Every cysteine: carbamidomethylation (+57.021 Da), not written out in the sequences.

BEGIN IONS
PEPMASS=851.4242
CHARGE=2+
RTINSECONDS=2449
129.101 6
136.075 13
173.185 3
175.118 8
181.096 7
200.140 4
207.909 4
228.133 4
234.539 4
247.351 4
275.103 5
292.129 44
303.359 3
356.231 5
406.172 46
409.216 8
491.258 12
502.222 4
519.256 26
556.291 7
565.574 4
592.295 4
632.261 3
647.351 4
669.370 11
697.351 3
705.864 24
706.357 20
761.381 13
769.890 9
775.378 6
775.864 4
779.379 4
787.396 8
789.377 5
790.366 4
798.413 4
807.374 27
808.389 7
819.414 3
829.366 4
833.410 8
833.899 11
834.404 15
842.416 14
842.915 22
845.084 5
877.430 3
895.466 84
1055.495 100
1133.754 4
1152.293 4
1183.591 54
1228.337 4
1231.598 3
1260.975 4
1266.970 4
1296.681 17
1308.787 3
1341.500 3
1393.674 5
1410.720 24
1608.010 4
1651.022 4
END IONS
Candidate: YQNLKCPELFSFR (very strong, 99%)
Modified residues: only the fixed ones | Precursor mass error: -0.4 ppm | Explained intensity: 77% | Cleavages seen: 11 of 12 | Precursor neutral mass: 1700.834 Da | Residues the ladder does not order: S11-F12
Peak identities:
136.075  imm(Y)
175.118  y1
200.140  NL-CO internal
228.133  NL internal
275.103  b2-NH3
292.129  b2
356.231  NLK internal
406.172  b3
409.216  y3
491.258  a4
502.222  b4-NH3
519.256  b4
556.291  y4
592.295  y9^2+
647.351  b5
669.370  y5
697.351  y11-NH3^2+
705.864  y11^2+
761.381  y12-NH3^2+
769.890  y12^2+
789.377  b6-H2O
798.413  y6
807.374  b6
842.416  precursor-H2O^2+
842.915  precursor-NH3^2+
895.466  y7
1055.495  y8
1183.591  y9
1296.681  y10
1410.720  y11

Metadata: Experimental condition: run type: standard. Precursor fragmentation: HCD. The sample consists of synthetic peptides.